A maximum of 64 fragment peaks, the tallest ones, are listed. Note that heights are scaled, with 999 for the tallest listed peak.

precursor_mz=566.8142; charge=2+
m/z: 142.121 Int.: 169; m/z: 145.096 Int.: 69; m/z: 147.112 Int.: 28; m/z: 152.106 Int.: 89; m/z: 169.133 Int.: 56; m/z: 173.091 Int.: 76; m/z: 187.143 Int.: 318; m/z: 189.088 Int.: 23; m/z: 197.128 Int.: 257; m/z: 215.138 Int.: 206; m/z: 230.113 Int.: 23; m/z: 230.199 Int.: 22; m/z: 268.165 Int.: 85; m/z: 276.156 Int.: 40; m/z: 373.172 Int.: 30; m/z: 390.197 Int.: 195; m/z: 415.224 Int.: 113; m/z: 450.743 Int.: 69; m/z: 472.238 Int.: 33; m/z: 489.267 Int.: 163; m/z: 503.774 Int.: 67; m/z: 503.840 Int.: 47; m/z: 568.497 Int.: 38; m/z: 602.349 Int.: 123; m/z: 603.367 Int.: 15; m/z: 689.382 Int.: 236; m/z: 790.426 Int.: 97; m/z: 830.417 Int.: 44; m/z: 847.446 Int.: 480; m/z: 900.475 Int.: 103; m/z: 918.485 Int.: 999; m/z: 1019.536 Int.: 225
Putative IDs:
1) LTAGTSLVNEK, probability 99%
Modifications: none; Calculated monoisotopic mass: 1131.6136 Da; Error: +0.3 ppm; Matched intensity: 89%; Backbone bonds with an ion: 10 of 10; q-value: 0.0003; Measured neutral mass: 1131.614 Da
Identified fragments: y9+ 918.49; y8+ 847.45; a2+ 187.14; b2-H2O+ 197.13; y6+ 689.38; y10+ 1019.54; b2+ 215.14; y3+ 390.20; y4+ 489.27; y5+ 602.35; y8-H2O++ 415.22; y9-H2O+ 900.48; y7+ 790.43; b3-H2O+ 268.17; internal TA 173.09; internal TA-CO 145.10; y9-H2O++ 450.74; y8-NH3+ 830.42; y2+ 276.16; y4-NH3+ 472.24; y3-NH3+ 373.17; y1+ 147.11; internal TAG 230.11; internal TS 189.09

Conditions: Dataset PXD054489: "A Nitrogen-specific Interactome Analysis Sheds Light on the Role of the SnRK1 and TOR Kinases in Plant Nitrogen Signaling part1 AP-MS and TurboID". Species sampled: Arabidopsis thaliana. The study maps nitrogen-dependent interactomes of the SnRK1 and TOR kinase complexes in Arabidopsis PSB-D cell suspension cultures. Bait fusions were analysed by GSrhino affinity purification or TurboID proximity labeling, in triplicate, under 48 h nitrogen starvation or after 1 mM KNO3 repletion (15 min or 1 h), with wild-type or GFP-TurboID negative controls. Sample details: strain: PSB-D cell culture; material: cell suspension culture cells. Digestion protease: trypsin. Acquisition instrument: Q Exactive.